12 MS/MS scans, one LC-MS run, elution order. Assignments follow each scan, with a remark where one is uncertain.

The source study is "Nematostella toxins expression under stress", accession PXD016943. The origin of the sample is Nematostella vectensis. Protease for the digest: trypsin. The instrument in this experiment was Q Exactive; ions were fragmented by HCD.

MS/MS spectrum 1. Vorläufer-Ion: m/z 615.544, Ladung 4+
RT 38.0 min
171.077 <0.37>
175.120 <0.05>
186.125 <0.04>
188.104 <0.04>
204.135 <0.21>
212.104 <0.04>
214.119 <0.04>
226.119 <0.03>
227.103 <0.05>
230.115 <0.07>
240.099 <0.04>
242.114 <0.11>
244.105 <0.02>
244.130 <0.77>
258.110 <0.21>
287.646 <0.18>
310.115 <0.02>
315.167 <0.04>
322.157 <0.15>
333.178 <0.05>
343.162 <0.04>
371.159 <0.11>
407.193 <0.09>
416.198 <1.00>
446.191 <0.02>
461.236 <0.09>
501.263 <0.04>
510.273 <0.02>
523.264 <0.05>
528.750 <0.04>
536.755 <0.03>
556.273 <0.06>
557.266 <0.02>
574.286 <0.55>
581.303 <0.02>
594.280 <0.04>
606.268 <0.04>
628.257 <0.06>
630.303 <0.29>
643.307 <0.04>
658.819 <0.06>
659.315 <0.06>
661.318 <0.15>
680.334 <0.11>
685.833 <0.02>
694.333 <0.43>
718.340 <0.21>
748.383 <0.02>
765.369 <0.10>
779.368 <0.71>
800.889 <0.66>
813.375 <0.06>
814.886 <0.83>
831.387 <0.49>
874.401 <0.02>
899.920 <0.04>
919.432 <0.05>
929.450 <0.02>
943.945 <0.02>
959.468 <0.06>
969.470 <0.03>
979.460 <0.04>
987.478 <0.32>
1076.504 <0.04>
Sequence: GMVGRP[+15.9949]GRP[+15.9949]GFDGAP[+15.9949]GAP[+15.9949]GSP[+15.9949]GAEGK
Estimated confidence: low
Observed mass: 2458.147 Da
Annotated peaks: y9++ (416.198) | b17++ (814.886) | b16++ (779.368) | y6 (574.286) | y9 (831.387) | b14++ (694.333) | internal P[+15.9949]G (171.077) | b12++ (630.303) | y2 (204.135) | internal P[+15.9949]GS (258.110) | y8 (718.340) | y6++ (287.646) | y7 (661.318) | y7-H2O++ (322.157) | internal P[+15.9949]GSP[+15.9949] (371.159) | internal GAP[+15.9949] (242.114) | y9-H2O++ (407.193) | y5 (461.236) | y9-H2O (813.375) | y6-H2O (556.273) | b13++ 13C (659.315) | b13++ (658.819) | y3 (333.178) | b19++ (899.920) | internal P[+15.9949]GS-H2O (240.099) | y3-H2O (315.167) | y2-H2O (186.125) | b5 (501.263) | y7-H2O (643.307) | y12++ (536.755)

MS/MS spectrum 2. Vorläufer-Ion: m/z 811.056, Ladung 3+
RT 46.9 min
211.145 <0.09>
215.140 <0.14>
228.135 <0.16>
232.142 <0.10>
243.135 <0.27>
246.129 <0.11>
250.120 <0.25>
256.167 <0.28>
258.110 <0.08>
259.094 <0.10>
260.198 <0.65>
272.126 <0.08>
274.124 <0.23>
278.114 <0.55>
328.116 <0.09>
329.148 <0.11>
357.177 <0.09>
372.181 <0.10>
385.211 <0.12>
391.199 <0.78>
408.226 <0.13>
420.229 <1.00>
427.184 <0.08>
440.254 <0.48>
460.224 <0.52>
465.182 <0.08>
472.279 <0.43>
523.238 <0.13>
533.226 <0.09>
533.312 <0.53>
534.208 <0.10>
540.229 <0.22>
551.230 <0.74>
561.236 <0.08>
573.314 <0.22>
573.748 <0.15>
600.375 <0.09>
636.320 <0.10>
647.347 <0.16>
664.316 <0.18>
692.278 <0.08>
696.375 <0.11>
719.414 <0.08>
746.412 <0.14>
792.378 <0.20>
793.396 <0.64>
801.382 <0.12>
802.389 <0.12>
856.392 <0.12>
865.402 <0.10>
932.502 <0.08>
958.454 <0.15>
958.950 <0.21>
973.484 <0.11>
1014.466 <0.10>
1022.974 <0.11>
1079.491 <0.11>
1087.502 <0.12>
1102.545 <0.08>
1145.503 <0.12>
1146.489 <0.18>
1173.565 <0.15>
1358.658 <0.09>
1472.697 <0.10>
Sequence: AAIEESVEQNGQAEDEEKPDLK picked at isotope +2
Estimated confidence: very high
Modified residues: none
Observed mass: 2430.146 Da (M+2 peak)
Order taken from the database: A1-I3, S6-V7, E8-Q9, G11-Q12, D15-E17, P19-D20, L21-K22
Annotated peaks: y2 (260.198) | y4 (472.279) | b3 (256.167) | y17++ 13C (958.950) | y14-NH3++ (792.378) | y17++ (958.454) | y10 (1173.565) | b4 (385.211) | y19++ (1087.502) | y15-H2O++ (856.392) | internal QAE (329.148) | y18++ (1022.974) | y8 (973.484) | internal IEE (372.181) | y15++ (865.402) | y13 (1472.697) | y18-NH3++ (1014.466) | y5 (600.375) | internal VEQ (357.177) | y12 (1358.658) | y9 (1102.545)

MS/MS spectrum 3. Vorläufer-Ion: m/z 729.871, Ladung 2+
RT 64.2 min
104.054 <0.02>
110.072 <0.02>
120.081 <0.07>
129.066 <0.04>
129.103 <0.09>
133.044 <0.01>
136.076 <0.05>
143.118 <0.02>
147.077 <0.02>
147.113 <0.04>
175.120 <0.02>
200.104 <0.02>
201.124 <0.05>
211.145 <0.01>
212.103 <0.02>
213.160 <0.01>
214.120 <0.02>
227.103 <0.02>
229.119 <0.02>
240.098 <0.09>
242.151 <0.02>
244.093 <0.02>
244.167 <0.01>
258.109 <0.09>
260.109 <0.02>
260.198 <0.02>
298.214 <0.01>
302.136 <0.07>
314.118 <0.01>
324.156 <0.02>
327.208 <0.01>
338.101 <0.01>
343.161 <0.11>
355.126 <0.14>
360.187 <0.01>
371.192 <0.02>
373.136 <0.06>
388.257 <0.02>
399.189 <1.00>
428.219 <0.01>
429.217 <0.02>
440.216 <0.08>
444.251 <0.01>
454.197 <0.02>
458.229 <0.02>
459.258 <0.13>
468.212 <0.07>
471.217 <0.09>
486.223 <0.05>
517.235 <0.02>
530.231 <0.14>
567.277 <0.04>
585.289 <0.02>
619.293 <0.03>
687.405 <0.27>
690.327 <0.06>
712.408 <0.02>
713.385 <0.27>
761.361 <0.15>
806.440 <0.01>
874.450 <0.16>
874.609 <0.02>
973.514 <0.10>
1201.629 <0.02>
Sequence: EQDIVIAAC[+57.0215]PNTK
Estimated confidence: very high
Modified residues: carbamidomethylation on C9
Observed mass: 1457.727 Da
Order taken from the database: E1-Q2, P10-T12
Annotated peaks: y8 (874.450) | y7 (761.361) | b3-H2O (355.126) | y4 (459.258) | y9 (973.514) | b2-H2O (240.098) | b2 (258.109) | y1-H2O (129.103) | b4-H2O (468.212) | y6 (690.327) | b3 (373.136) | b4 (486.223) | b5-H2O (567.277) | y1 (147.113) | y5 (619.293) | y11 (1201.629) | a4 (458.229) | y8-NH3++ (429.217) | b5 (585.289) | imm(C(cam)) (133.044)

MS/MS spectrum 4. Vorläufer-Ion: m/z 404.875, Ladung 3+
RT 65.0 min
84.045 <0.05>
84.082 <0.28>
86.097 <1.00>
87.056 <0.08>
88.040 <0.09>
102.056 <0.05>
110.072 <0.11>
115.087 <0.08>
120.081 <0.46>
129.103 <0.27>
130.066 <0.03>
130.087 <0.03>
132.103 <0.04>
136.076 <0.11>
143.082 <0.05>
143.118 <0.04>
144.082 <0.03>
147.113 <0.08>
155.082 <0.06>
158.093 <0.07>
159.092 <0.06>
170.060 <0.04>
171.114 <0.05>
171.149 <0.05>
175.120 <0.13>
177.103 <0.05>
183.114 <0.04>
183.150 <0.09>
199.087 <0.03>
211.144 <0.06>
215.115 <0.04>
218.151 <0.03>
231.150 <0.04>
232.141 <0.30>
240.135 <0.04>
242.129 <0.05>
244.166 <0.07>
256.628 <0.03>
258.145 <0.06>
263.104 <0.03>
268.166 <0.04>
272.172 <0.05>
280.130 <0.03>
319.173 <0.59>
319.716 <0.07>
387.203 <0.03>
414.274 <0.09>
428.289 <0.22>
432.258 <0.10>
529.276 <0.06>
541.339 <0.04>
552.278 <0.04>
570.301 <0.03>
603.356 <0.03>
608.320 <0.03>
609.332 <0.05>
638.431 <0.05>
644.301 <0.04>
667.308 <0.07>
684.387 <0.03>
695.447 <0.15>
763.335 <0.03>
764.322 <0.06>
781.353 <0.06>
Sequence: KEFFDNLSGR
Estimated confidence: very high
Modified residues: none
Observed mass: 1211.603 Da
Order taken from the database: K1-E2
Annotated peaks: imm(L/I) (86.097) | y3 (319.173) | imm(F) (120.081) | y2 (232.141) | imm(K-NH3) (84.082) | y1 (175.120) | y4 (432.258) | imm(D) (88.040) | imm(N) (87.056) | b5 (667.308) | y1-NH3 (158.093) | b6-NH3 (764.322) | b6 (781.353) | y5-NH3 (529.276) | b2 (258.145) | imm(E-H2O) (84.045) | imm(E) (102.056) | b4 (552.278) | y2-NH3 (215.115) | b2-H2O (240.135) | y6-NH3 (644.301) | b3-H2O (387.203) | b6-H2O (763.335) | internal FD (263.104)

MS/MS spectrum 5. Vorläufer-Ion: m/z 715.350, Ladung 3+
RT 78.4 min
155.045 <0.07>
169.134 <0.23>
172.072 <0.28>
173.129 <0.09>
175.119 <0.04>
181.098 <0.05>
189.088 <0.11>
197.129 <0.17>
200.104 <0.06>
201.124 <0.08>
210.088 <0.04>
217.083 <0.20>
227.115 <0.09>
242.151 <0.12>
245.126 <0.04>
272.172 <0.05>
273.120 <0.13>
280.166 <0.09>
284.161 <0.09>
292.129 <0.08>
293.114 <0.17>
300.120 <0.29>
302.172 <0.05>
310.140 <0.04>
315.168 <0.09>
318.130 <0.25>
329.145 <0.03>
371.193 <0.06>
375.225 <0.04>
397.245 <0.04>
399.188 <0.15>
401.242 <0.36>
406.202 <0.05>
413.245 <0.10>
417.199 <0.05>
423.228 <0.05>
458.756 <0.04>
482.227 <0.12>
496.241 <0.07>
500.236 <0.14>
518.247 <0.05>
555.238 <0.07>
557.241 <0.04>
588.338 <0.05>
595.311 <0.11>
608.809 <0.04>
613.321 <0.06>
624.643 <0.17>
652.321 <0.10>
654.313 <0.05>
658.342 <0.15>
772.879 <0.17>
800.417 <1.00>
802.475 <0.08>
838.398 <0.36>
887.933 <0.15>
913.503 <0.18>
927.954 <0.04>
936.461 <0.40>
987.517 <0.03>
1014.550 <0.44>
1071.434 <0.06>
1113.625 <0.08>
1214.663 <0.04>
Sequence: GNTPVMNDVNGEDPYRIPR
Estimated confidence: very high
Modified residues: none
Observed mass: 2143.028 Da
Order taken from the database: G1-N2, N7-D8, N10-E12, P14-I17
Annotated peaks: y16++ (936.461) | y14++ (838.398) | y6++ (401.242) | b2 (172.072) | y13++ (772.879) | y16+++ (624.643) | y11++ (658.342) | y15++ (887.933) | b3 (273.120) | b2-NH3 (155.045) | y2 (272.172) | y1 (175.119) | y10++ (608.809) | y16-NH3++ (927.954) | internal PVMND (557.241) | y7++ (458.756) | a3 (245.126) | internal NDV (329.145)

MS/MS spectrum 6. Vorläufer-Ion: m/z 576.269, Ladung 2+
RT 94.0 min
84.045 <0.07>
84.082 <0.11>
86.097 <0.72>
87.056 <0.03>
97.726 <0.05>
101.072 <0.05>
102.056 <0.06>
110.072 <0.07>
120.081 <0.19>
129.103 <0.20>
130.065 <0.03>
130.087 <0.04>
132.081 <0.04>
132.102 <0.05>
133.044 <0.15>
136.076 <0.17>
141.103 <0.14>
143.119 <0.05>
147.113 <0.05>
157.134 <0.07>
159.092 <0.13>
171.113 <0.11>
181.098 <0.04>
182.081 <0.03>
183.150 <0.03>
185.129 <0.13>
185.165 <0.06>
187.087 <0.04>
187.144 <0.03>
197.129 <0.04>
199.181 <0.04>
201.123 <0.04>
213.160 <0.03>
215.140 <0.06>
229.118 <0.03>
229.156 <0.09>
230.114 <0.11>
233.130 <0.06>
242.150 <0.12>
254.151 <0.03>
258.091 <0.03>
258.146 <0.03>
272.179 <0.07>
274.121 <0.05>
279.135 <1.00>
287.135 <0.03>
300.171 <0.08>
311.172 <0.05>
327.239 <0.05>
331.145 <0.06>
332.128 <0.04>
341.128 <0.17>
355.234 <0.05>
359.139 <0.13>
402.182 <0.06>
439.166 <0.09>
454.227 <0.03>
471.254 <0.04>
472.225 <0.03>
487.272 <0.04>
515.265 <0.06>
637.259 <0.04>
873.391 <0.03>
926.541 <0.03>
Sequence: LAGLC[+57.0215]PTC[+57.0215]PY
Estimated confidence: very high
Modified residues: carbamidomethylation on C5 and carbamidomethylation on C8
Observed mass: 1150.523 Da
Order taken from the database: L1-A2, P6-T7
Annotated peaks: y2 (279.135) | imm(L/I) (86.097) | imm(Y) (136.076) | internal C[+57.0215]PT-H2O (341.128) | imm(C(cam)) (133.044) | b2 (185.129) | internal C[+57.0215]PT (359.139) | b3 (242.150) | internal GL (171.113) | y3 (439.166) | a2 (157.134) | internal GLC[+57.0215] (331.145) | b5 (515.265) | internal AGLC[+57.0215] (402.182) | a4 (327.239) | internal GL-CO (143.119) | internal LC[+57.0215] (274.121) | b4 (355.234) | a5 (487.272) | y1 (182.081) | internal C[+57.0215]P (258.091) | internal LC[+57.0215]PT (472.225) | b8 (873.391)

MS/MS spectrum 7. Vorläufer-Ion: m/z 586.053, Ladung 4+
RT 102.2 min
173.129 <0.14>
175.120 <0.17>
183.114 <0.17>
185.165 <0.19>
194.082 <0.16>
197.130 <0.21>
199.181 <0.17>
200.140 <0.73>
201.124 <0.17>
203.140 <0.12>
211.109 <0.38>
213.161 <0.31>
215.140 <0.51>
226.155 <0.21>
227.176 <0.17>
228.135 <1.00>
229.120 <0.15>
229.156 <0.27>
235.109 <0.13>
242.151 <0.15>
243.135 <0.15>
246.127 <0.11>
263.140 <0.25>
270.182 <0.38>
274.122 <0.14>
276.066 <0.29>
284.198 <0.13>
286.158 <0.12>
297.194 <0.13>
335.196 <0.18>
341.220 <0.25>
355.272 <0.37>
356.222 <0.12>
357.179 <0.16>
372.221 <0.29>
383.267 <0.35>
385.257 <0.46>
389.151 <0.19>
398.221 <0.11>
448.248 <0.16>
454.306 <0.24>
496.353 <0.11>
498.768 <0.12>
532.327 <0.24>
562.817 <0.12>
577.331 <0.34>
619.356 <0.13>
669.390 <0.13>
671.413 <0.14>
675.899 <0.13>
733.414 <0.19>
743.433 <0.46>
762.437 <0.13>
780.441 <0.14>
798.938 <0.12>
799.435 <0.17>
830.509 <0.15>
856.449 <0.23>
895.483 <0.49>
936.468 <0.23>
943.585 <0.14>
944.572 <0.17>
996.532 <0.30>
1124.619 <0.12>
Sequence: VQELC[+57.0215]DMDLLKTPEHFPIR
Estimated confidence: very high
Modified residues: carbamidomethylation on C5
Observed mass: 2340.183 Da
Order taken from the database: V1-Q2, P13-E14, P17-I18
Annotated peaks: b2 (228.135) | a2 (200.140) | y7 (895.483) | y3 (385.257) | b2-NH3 (211.109) | internal LLK (355.272) | y8 (996.532) | y4 (532.327) | y14++ (856.449) | y15++ (936.468) | y12++ (733.414) | internal LC[+57.0215]D (389.151) | y5++ (335.196) | y1 (175.120) | y13++ 13C (799.435) | y7++ (448.248) | b3 (357.179) | y11++ (675.899) | y5 (669.390) | y10++ (619.356) | y9++ (562.817) | y13++ (798.938) | y8++ (498.768) | y9 (1124.619)

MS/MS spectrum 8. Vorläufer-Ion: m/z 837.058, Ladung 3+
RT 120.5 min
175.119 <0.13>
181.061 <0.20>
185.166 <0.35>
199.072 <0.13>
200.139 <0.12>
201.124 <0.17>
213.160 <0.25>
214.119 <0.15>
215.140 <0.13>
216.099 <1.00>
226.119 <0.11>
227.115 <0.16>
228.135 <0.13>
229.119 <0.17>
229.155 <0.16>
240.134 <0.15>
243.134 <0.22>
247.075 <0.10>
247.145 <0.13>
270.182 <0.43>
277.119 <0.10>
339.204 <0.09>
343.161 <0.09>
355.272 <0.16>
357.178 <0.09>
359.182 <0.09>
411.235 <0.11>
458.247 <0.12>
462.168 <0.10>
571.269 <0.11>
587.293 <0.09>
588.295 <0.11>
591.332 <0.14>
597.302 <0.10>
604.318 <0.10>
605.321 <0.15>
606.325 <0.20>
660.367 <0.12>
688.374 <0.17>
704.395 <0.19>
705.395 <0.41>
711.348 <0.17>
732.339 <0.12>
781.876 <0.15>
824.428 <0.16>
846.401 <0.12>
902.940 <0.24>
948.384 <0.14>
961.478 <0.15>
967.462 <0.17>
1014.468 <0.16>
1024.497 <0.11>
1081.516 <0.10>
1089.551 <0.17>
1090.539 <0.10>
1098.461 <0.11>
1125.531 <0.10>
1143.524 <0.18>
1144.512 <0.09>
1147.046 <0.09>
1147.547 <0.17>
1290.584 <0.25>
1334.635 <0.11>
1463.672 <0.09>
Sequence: SQMDLELEVENMGAHLNAYTSR picked at isotope +1
Estimated confidence: very high
Modified residues: none
Observed mass: 2508.152 Da (M+1 peak)
Order taken from the database: S1-Q2, N11-M12, G13-A14, A18-S21
Annotated peaks: b2 (216.099) | y16++ (902.940) | y20++ 13C (1147.547) | y10 (1089.551) | y6 (711.348) | y17++ (967.462) | y7 (824.428) | y8 (961.478) | y14++ (781.876) | y1 (175.119) | b2-NH3 (199.072) | y15++ (846.401) | y13++ (732.339) | y12 (1334.635) | y5 (597.302) | b4 (462.168) | y19++ (1081.516) | y20++ (1147.046) | internal VEN (343.161) | y13 (1463.672)

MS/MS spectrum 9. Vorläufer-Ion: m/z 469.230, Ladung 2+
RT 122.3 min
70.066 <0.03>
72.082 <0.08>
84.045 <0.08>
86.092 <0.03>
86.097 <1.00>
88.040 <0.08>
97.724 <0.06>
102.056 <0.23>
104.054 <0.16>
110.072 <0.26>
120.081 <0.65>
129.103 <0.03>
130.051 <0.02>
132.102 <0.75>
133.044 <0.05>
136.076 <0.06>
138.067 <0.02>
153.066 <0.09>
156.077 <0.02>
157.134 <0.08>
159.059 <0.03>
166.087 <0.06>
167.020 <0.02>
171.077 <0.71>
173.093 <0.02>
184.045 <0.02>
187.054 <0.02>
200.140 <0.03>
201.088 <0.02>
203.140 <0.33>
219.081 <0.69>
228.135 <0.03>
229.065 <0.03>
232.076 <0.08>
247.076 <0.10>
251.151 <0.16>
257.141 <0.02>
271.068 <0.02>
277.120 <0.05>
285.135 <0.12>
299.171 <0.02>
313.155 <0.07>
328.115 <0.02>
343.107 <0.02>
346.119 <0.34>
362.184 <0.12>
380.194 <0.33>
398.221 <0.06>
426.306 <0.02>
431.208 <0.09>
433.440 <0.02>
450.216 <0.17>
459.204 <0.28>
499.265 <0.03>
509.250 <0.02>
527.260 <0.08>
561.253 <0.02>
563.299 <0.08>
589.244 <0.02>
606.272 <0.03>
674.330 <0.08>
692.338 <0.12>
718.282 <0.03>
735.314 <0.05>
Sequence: C[+57.0215]ANIFEAL
Estimated confidence: very high
Modified residues: carbamidomethylation on C1
Observed mass: 936.445 Da
Order taken from the database: C1-A2
Annotated peaks: imm(L/I) (86.097) | y1 (132.102) | imm(F) (120.081) | b3 (346.119) | y2 (203.140) | b4 (459.204) | imm(E) (102.056) | a4 (431.208) | imm(E-H2O) (84.045) | b2 (232.076) | internal FE (277.120) | b6 (735.314) | a1 (133.044) | b5 (606.272) | internal NI (228.135) | internal NI-CO (200.140) | internal EA-CO (173.093) | b5-NH3 (589.244) | internal EA (201.088) | internal ANI (299.171)

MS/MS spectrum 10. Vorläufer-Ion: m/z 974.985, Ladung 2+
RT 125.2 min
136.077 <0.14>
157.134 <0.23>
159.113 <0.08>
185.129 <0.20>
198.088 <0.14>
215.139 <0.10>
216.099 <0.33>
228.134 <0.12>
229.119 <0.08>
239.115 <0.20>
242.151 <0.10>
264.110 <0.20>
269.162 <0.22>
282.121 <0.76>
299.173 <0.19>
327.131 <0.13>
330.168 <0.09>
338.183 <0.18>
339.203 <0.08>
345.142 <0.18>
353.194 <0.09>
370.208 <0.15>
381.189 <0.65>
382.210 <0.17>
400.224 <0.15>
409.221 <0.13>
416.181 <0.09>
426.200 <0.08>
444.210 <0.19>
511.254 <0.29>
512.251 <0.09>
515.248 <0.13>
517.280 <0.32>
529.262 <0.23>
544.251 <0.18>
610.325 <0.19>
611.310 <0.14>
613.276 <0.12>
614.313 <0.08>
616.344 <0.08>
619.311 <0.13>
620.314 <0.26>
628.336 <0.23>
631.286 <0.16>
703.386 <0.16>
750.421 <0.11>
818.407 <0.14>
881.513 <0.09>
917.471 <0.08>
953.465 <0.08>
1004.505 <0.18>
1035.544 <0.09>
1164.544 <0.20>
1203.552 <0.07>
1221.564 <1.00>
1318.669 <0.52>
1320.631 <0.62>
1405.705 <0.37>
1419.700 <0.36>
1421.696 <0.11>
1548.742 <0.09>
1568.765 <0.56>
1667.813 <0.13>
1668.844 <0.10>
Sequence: [+43.0058]-THVYSPADVADIIDYAR
Estimated confidence: high
Modified residues: carbamylation on the N-terminus
Observed mass: 1947.955 Da
Order taken from the database: T1-H2, A7-D8, V9-D11, I12-D14, Y15-R17
Annotated peaks: b2 (282.121) | b3 (381.189) | y14 (1568.765) | y12 (1318.669) | y13 (1405.705) | b2-H2O (264.110) | b4 (544.251) | b5 (631.286) | imm(Y) (136.077) | y11++ (611.310) | y3 (409.221) | b5-H2O (613.276) | y6 (750.421) | y9 (1035.544) | a3 (353.194)

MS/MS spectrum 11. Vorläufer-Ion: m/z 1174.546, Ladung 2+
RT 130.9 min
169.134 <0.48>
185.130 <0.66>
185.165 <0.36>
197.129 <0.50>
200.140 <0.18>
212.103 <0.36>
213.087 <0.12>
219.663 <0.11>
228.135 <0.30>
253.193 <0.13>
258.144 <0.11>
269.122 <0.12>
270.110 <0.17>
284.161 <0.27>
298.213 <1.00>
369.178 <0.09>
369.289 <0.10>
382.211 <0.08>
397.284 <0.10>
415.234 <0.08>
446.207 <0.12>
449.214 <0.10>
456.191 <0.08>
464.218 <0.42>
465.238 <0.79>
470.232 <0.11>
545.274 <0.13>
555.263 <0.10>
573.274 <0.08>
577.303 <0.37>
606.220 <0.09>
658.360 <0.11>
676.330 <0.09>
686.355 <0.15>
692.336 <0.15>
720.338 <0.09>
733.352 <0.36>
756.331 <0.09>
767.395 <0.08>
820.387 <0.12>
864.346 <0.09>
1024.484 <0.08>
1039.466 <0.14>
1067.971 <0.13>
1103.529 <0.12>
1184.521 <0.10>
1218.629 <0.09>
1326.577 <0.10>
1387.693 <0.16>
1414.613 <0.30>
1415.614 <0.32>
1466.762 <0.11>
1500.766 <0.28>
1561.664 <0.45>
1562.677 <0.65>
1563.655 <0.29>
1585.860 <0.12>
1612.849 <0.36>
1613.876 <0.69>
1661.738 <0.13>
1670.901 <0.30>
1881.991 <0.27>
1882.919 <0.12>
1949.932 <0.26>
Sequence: LVGPDGFVFTEC[+57.0215]GFGADIGMEK picked at isotope +2
Estimated confidence: high
Modified residues: carbamidomethylation on C12
Observed mass: 2347.077 Da (M+2 peak)
Order taken from the database: L1-F7, T10-E11, G13-F14, G15-A16, G19-K22
Annotated peaks: y14 13C (1562.677) | y14 (1561.664) | y4 (464.218) | y5 (577.303) | a2 (185.165) | y13 13C (1415.614) | y13 (1414.613) | y6 (692.336) | b7 (686.355) | y8 (820.387) | y4-H2O (446.207) | a7 (658.360) | y2-H2O (258.144) | y11 (1184.521) | b8-H2O (767.395) | y10 (1024.484)

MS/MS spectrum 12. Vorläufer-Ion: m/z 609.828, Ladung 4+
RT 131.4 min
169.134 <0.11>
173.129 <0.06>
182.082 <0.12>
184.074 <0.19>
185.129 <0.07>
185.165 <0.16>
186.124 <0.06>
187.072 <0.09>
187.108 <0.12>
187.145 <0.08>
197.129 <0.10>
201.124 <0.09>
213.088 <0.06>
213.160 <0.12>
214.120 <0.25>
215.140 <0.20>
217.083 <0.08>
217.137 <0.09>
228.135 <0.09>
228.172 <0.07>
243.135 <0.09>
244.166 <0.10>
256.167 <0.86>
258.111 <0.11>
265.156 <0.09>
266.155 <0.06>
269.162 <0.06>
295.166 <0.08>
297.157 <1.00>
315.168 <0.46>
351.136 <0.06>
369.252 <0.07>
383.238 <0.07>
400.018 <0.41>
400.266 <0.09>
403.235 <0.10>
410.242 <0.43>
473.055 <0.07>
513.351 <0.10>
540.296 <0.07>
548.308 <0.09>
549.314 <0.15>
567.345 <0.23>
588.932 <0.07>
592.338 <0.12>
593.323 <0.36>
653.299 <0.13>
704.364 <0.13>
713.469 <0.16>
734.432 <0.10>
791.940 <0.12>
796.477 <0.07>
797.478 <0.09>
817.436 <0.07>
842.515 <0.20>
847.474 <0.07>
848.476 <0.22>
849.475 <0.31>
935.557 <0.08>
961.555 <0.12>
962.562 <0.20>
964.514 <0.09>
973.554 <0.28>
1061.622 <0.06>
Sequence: AGEFAQHLPDVNAIMESLLRPK
Estimated confidence: high
Modified residues: none
Observed mass: 2435.283 Da
Order taken from the database: A1-E3, F4-H7, P9-I14, S17-L18, P21-K22
Annotated peaks: y8 (973.554) | y15++ (848.476) | y7 (842.515) | y6 (713.469) | y14++ (791.940) | b3 (258.111) | y4 (513.351) | y2 (244.166) | y3 (400.266) | y3-NH3 (383.238)